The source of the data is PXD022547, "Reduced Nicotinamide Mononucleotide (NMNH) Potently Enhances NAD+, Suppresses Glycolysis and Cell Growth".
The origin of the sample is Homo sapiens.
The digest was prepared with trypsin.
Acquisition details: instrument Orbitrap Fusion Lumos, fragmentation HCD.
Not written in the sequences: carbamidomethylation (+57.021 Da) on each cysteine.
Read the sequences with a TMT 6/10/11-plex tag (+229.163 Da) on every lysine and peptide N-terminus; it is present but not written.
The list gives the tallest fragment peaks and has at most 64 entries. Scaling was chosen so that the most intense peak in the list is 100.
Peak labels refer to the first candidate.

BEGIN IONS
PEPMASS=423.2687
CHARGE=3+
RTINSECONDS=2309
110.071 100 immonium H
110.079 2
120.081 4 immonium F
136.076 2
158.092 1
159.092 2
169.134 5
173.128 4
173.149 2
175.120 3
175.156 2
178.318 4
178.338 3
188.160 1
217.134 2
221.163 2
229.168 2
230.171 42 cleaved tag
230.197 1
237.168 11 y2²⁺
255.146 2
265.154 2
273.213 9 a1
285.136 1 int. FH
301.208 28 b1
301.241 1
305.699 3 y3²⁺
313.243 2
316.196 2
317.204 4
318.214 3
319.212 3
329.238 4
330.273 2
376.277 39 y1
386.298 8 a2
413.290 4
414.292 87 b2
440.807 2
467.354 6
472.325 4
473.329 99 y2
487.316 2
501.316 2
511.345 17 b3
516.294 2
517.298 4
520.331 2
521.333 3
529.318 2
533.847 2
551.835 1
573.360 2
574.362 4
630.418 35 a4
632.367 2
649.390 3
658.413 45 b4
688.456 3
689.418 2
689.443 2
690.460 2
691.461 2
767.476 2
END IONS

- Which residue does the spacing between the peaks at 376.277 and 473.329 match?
  gap=97.052; residue=proline (P); residue mass=97.053

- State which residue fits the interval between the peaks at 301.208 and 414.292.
  Taking the difference yields 113.084, in agreement with leucine or isoleucine (L/I), residue mass 113.084.

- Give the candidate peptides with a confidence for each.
  ALPFHPK, probability 0.95